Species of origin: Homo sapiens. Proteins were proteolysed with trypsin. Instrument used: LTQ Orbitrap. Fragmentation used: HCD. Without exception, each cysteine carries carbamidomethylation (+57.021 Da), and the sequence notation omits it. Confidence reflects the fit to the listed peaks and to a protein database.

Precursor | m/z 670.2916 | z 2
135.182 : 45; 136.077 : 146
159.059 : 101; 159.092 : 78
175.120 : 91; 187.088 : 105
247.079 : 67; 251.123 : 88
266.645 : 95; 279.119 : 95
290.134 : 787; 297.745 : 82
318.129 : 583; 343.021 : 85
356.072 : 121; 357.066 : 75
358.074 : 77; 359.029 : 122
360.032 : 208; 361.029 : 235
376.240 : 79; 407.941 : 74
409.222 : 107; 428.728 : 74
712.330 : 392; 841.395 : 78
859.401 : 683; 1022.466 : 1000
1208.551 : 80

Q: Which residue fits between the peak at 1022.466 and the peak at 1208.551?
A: The match is tryptophan (W): gap 186.085, residue mass 186.079.

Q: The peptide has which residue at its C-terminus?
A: Arginine, written R.

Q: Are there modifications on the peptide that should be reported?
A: No, nothing to report.

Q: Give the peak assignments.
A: 175.120 y1 +R, 409.222 y3 +FS, 712.330 y6 +TSD, 859.401 y7 +F, 1022.466 y8 +Y, 1208.551 y9 +W, 318.129 b2 +MW, 841.395 y7-H2O, 290.134 a2, 136.077 imm. Y, 159.092 imm. W

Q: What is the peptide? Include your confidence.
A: MWYFTSDFSR - almost certain, 99%

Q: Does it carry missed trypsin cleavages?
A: There are none.

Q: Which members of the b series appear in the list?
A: b2.

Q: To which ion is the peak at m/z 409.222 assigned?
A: It is y3 at m/z 409.222: the last 3 residues (FSR), charge 1+.